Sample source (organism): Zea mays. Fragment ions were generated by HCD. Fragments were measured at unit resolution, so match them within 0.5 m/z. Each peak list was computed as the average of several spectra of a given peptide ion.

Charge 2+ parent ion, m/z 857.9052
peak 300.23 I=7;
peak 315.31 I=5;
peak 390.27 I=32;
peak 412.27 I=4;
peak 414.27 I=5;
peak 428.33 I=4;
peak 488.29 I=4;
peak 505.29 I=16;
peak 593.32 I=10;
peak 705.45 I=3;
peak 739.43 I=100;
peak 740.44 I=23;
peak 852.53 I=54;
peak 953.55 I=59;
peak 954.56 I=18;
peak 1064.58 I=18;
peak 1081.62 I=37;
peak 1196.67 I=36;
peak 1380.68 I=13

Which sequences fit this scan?
- GFLNSDQTLFSDNTR, confident

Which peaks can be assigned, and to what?
390.27 -> y3+, 505.29 -> y4+, 739.43 -> y6+, 852.53 -> y7+, 953.55 -> y8+, 1081.62 -> y9+, 1196.67 -> y10+, 488.29 -> y4-NH3+, 1064.58 -> y9-NH3+, 1380.68 -> y12-NH3+, 300.23 -> b3-H2O+, 414.27 -> b4-H2O+, 740.44 -> y6+ isotope, 954.56 -> y8+ isotope